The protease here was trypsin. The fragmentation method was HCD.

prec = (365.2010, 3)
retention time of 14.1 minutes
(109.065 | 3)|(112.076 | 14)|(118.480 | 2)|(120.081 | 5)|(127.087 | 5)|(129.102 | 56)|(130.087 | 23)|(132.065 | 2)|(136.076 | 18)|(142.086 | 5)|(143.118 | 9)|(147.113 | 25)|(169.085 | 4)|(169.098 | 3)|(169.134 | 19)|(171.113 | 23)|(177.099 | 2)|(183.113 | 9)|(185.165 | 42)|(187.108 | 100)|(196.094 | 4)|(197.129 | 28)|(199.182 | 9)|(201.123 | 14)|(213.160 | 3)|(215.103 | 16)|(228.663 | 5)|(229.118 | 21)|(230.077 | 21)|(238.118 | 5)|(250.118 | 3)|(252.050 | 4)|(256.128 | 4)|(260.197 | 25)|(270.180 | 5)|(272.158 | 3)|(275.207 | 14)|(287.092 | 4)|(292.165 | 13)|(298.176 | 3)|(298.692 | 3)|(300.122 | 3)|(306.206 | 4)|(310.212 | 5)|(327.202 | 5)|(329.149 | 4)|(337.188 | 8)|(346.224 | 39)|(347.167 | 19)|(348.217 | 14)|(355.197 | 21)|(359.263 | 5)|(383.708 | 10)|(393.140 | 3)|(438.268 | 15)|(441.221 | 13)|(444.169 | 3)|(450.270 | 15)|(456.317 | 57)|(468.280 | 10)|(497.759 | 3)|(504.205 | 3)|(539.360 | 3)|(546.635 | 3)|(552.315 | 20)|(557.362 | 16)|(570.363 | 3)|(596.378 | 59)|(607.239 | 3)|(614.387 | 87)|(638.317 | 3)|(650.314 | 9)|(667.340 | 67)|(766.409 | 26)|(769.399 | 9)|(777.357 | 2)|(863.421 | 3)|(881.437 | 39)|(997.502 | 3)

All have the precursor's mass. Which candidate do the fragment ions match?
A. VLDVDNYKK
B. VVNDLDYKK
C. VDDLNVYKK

VLDVDNYKK, option A.

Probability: 0.99
Peak assignments: 147.11 [y1]; 275.21 [y2]; 438.27 [y3]; 552.32 [y4]; 667.34 [y5]; 766.41 [y6]; 383.71 [y6++]; 881.44 [y7]; 441.22 [y7++]; 497.76 [y8++]; 213.16 [b2]; 129.10 [y1-H2O]; 130.09 [y1-NH3]; 650.31 [y5-NH3]; 863.42 [y7-H2O]; 638.32 [b6-H2O]; 185.17 [a2]; 393.14 [int(DNY)]; 444.17 [int(DVDN)]; 136.08 [Imm-Y]